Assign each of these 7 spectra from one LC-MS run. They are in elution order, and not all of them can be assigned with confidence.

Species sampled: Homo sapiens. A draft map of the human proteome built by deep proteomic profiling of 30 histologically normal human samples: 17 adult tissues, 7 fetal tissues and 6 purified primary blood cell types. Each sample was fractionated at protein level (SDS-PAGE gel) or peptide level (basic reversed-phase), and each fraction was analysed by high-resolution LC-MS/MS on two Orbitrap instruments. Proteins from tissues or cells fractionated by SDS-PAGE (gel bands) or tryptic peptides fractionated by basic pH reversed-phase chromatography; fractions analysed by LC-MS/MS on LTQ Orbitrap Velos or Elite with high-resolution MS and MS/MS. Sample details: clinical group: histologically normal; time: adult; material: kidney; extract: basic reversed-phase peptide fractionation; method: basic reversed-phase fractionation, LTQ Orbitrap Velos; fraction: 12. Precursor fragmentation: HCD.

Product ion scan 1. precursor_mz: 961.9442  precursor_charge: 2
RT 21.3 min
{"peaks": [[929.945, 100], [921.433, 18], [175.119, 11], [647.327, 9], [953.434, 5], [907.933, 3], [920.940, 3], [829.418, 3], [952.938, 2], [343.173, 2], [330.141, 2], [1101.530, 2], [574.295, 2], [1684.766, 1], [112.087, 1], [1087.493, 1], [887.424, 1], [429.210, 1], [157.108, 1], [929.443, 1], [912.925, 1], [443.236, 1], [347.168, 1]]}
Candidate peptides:
* RGEQGFM[Oxidation]GNTGPTGAVGDR (90%)
Identified fragments: y1 175.119; y3 347.168; y6 574.295; y9 829.418; y12 1101.530; b3 343.173; y1-H2O 157.108; y3-NH3 330.141; y4-NH3 429.210; b11-CH4SO 1087.493; b18-CH4SO 1684.766; precursor-CH4SO++ 929.945; precursor-H2O++ 952.938; precursor-NH3++ 953.434; immonium R-NH3 112.087

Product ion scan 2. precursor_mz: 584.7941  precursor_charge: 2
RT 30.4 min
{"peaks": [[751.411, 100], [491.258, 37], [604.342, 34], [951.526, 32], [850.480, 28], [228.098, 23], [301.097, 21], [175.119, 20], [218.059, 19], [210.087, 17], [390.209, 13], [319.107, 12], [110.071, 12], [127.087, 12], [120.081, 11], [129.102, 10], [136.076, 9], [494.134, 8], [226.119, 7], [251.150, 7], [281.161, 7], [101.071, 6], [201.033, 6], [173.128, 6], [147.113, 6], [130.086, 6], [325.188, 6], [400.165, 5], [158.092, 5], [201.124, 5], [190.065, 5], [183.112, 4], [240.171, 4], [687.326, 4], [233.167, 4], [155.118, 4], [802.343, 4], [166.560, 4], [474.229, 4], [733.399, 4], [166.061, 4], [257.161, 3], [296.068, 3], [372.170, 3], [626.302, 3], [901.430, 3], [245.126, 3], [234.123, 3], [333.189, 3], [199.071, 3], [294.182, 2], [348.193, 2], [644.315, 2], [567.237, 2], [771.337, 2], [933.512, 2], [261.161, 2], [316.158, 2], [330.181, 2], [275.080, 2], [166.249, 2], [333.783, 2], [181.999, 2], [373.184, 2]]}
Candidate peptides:
* GC[Carbamidomethyl]TVFITGASR (99%)
Identified fragments: y1 175.119; y3 333.189; y4 390.209; y5 491.258; y6 604.342; y7 751.411; y8 850.480; y9 951.526; b2 218.059; b3 319.107; y1-NH3 158.092; y2-NH3 245.126; y3-NH3 316.158; y4-NH3 373.184; y5-NH3 474.229; y7-H2O 733.399; y9-H2O 933.512; b3-H2O 301.097; b4-H2O 400.165; a2 190.065; TV-CO internal 173.128; TV-H2O internal 183.112; TV internal 201.124; FI-CO internal 233.167; FI internal 261.161; TVF-H2O internal 330.181; TVF internal 348.193; immonium F 120.081

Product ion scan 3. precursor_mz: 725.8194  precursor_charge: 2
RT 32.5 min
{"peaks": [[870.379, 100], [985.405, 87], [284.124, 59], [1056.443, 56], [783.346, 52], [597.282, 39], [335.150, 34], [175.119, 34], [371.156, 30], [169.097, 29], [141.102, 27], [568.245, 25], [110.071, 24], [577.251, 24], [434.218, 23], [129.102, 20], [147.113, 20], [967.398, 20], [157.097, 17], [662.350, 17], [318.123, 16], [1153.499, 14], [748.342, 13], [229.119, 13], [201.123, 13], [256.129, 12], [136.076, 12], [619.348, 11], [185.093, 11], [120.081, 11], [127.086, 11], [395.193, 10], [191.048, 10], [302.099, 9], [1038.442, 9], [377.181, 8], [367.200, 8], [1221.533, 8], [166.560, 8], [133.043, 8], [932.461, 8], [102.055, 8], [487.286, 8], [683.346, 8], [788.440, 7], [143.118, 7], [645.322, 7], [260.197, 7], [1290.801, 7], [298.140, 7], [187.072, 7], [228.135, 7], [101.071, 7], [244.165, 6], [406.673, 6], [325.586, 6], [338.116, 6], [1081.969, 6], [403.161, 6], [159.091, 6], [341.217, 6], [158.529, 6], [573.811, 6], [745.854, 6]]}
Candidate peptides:
* [Gln->pyro-Glu]-QVSPADSGEYVC[Carbamidomethyl]R (99%)
Identified fragments: y1 175.119; y2 335.150; y3 434.218; y4 597.282; y6 783.346; y7 870.379; y8 985.405; y9 1056.443; y10 1153.499; y10++ 577.251; b3 298.140; b4 395.193; y2-NH3 318.123; y8-H2O 967.398; y10-H2O++ 568.245; b4-H2O 377.181; a4 367.200; PA-CO internal 141.102; SP-CO internal 157.097; PA internal 169.097; SP internal 185.093; AD internal 187.072; SPA internal 256.129; PAD internal 284.124; SPAD internal 371.156; immonium Q 101.071; immonium E 102.055; immonium C(cam) 133.043; immonium Y 136.076

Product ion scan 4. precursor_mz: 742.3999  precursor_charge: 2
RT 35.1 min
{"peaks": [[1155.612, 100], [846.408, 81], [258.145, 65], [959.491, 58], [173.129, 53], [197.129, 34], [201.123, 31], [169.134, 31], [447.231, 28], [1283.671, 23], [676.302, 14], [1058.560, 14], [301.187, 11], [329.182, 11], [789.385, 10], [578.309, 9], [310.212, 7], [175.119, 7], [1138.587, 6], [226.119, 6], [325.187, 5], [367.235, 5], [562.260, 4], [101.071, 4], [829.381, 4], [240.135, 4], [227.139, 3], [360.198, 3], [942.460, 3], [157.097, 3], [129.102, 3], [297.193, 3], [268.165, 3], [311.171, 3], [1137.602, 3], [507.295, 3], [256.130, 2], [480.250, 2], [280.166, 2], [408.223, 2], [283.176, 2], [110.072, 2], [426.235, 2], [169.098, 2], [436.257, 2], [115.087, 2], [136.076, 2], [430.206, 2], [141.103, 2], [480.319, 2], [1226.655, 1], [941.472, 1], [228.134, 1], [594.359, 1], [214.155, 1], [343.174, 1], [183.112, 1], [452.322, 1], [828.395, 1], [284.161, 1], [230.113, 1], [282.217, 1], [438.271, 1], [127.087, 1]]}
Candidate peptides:
* TVGAPVIGLNDSGGAR (99%)
Identified fragments: y1 175.119; y4 360.198; y5 447.231; y6 562.260; y7 676.302; y8 789.385; y9 846.408; y10 959.491; y10++ 480.250; y11 1058.560; y12 1155.612; y12++ 578.309; y13 1226.655; y14 1283.671; b2 201.123; b3 258.145; b4 329.182; b5 426.235; y4-NH3 343.174; y5-NH3 430.206; y9-H2O 828.395; y9-NH3 829.381; y10-H2O 941.472; y10-NH3 942.460; y12-H2O 1137.602; y12-NH3 1138.587; b2-H2O 183.112; b3-H2O 240.135; b4-H2O 311.171; b5-H2O 408.223; b6-H2O 507.295; a2 173.129; a4 301.187; VG-CO internal 129.102; AP-CO internal 141.103; VG internal 157.097; AP internal 169.098; PV-CO internal 169.134; PV internal 197.129; GAP internal 226.119; LN internal 228.134; APV internal 268.165; PVI internal 310.212; VGAP internal 325.187; PVIG internal 367.235; PVIGL internal 480.319; PVIGLN internal 594.359

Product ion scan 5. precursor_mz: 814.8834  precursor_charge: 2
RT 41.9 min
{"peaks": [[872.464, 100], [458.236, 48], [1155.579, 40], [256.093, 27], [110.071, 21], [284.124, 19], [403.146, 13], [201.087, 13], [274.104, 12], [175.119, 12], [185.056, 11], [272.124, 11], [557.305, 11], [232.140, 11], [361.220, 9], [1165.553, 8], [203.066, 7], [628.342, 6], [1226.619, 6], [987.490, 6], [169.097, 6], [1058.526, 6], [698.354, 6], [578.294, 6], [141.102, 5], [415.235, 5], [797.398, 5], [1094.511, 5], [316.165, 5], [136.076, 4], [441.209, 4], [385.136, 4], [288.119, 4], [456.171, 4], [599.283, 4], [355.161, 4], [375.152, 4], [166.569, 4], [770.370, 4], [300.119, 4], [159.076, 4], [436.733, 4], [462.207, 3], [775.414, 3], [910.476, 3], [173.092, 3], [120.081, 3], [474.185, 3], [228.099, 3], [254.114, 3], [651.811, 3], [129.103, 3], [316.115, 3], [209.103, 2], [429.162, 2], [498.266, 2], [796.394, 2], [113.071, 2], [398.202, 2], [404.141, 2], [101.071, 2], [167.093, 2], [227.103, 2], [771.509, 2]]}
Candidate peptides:
* DSAEAPADPFAVPEGR (99%)
Identified fragments: y1 175.119; y2 232.140; y4 458.236; y5 557.305; y6 628.342; y7 775.414; y8 872.464; y8++ 436.733; y9 987.490; y10 1058.526; y11 1155.579; y11++ 578.294; y12 1226.619; b2 203.066; b3 274.104; b4 403.146; b5 474.185; y4-NH3 441.209; b2-H2O 185.056; b3-H2O 256.093; b4-H2O 385.136; b5-H2O 456.171; a4 375.152; AP-CO internal 141.102; SA internal 159.076; AP internal 169.097; AE-CO internal 173.092; AE internal 201.087; PE internal 227.103; AEA-H2O internal 254.114; AEA internal 272.124; PAD internal 284.124; SAE internal 288.119; PFA internal 316.165; APAD internal 355.161; PFAV internal 415.235; PADPFA internal 599.283; immonium F 120.081

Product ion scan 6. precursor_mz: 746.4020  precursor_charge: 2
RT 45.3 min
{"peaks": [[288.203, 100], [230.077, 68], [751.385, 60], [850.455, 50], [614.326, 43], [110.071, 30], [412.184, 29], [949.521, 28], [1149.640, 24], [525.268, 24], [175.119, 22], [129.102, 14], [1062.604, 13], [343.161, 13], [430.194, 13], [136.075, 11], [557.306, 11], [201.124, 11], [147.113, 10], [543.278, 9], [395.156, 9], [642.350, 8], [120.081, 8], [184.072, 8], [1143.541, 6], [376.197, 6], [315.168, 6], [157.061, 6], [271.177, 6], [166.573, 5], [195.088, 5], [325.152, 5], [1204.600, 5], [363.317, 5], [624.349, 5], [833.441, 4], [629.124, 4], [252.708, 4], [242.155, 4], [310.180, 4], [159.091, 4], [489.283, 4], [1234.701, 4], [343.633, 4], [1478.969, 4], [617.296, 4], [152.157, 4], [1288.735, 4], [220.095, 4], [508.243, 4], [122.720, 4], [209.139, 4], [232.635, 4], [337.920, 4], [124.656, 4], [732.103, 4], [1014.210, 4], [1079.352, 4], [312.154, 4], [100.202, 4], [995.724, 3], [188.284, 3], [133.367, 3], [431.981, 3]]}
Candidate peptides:
* N[Deamidated]NLSLVVHGPGDLR (60%)
* NN[Deamidated]LSLVVHGPGDLR (35%)
Localization is not certain.
Identified fragments under the best match: y1 175.119; y2 288.203; y5 557.306; y6 614.326; y7 751.385; y7++ 376.197; y8 850.455; y9 949.521; y10 1062.604; y11 1149.640; b2 230.077; b3 343.161; b4 430.194; b5 543.278; b6 642.350; b12 1204.600; y2-NH3 271.177; b3-H2O 325.152; b4-H2O 412.184; b5-H2O 525.268; a3 315.168; HG internal 195.088; LS internal 201.124; immonium H 110.071

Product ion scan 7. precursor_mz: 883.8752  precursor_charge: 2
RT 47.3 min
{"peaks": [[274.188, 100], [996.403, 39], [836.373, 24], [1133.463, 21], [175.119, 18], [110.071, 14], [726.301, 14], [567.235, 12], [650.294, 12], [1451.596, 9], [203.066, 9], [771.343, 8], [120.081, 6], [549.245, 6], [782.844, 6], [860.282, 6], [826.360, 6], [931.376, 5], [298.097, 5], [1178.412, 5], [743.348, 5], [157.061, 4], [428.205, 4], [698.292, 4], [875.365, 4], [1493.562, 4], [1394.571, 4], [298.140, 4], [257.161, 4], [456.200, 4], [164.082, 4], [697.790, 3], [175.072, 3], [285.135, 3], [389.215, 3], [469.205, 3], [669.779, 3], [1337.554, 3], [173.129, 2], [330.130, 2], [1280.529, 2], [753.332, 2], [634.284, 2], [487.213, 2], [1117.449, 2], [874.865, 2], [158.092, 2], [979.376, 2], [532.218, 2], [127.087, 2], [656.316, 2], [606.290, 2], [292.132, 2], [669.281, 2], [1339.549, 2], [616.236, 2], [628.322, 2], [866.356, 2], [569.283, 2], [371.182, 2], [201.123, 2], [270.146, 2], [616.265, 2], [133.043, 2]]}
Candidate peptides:
* N[Deamidated]SLGGGFHC[Carbamidomethyl]WTC[Carbamidomethyl]DVR (99%)
Identified fragments: y1 175.119; y2 274.188; y3 389.215; y4 549.245; y5 650.294; y6 836.373; y7 996.403; y8 1133.463; y8++ 567.235; y9 1280.529; y10 1337.554; y10++ 669.281; y11 1394.571; y11++ 697.790; y12 1451.596; y12++ 726.301; y13++ 782.844; y14++ 826.360; b2 203.066; b6 487.213; b7 634.284; b8 771.343; b9 931.376; b10 1117.449; b13 1493.562; y1-NH3 158.092; y2-NH3 257.161; y4-NH3 532.218; y7-NH3 979.376; b3-H2O 298.140; b6-H2O 469.205; b8-H2O 753.332; a2 175.072; a7 606.290; a8 743.348; precursor-H2O++ 874.865; precursor-NH3++ 875.365; SL-CO internal 173.129; SL internal 201.123; FH internal 285.135; HC[Carbamidomethyl] internal 298.097; immonium H 110.071; immonium F 120.081; immonium C(cam) 133.043; y11++ M+1 698.292